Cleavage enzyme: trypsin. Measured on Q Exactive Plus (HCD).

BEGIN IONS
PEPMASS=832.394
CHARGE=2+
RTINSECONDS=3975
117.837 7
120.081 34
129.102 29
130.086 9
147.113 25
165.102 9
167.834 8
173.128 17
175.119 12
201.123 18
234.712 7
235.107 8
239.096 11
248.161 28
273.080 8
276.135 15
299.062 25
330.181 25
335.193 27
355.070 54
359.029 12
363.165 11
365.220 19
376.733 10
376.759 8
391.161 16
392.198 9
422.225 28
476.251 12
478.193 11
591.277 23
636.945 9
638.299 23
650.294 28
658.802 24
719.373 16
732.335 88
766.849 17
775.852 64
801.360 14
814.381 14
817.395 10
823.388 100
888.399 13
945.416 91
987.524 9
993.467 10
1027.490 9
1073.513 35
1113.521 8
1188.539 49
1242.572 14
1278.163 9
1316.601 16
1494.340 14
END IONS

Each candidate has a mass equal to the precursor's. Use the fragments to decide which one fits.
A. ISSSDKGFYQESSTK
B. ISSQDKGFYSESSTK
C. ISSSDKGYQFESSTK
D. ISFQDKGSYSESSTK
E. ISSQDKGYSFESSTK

Option: D; peptide: ISFQDKGSYSESSTK. Compare the matched b and y ions: 9 for A, 11 for B, 9 for C, 20 for D and 9 for E.

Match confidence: 99%
Peak identities:
imm F	120.081
y(1)-18	129.102
y(1)-17	130.086
y(1)	147.113
a(2)	173.128
b(2)	201.123
internal-SF	235.107
y(2)	248.161
internal-FQ	276.135
b(3)-18	330.181
y(3)	335.193
internal-SFQ	363.165
internal-FQD	391.161
y(4)	422.225
b(4)	476.251
internal-SFQD	478.193
b(5)	591.277
y(6)	638.299
y(12)-17^2	650.294
y(12)^2	658.802
b(6)	719.373
y(13)^2	732.335
y(14)-18^2	766.849
y(14)^2	775.852
y(7)	801.360
p-18^2	823.388
y(8)	888.399
y(9)	945.416
y(10)	1073.513
b(10)	1113.521
y(11)	1188.539
b(11)	1242.572
y(12)	1316.601